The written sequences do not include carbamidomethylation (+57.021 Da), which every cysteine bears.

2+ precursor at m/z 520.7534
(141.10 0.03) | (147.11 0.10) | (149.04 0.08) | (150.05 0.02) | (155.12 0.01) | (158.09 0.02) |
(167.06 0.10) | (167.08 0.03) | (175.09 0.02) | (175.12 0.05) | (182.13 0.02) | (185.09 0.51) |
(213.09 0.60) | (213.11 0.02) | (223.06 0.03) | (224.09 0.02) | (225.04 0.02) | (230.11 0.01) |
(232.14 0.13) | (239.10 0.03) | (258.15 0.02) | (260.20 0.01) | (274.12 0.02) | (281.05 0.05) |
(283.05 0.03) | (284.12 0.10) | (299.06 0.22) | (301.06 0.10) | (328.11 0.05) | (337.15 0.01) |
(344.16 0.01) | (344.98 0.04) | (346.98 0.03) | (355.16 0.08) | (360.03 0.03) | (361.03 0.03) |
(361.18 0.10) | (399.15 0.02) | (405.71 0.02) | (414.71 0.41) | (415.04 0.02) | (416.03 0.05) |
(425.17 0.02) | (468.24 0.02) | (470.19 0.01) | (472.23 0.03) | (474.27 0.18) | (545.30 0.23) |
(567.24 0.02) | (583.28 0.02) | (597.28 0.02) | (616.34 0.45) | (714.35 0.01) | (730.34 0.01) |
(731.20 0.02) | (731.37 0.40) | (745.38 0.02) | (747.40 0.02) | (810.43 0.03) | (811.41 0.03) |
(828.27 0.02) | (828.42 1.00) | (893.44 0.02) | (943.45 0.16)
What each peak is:
158.09: y1-NH3
175.12: y1
185.09: a2
213.09: b2
232.14: y2
284.12: internal PDA
328.11: internal DPD
355.16: internal PDAA
361.18: y3
399.15: internal DPDA
405.71: y8-H2O^2+
414.71: y8^2+
425.17: b4
468.24: internal PDAAI
472.23: y9^2+
474.27: y4
545.30: y5
567.24: b6
616.34: y6
714.35: y7-NH3
731.37: y7
828.42: y8
943.45: y9
Candidate: PDPDAAIEGR
Probability: 0.99
PTMs: none
Formula: C43H69N13O17
Precursor mass error: -1.1 ppm
Matched intensity: 76%
Source protein: Prothrombin (F2, P00735)
Measured neutral mass: 1039.492 Da

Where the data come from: The material is from Mus musculus. Digestion protease: trypsin. For these measurements the instrument was Q Exactive HF and fragmentation was done by HCD.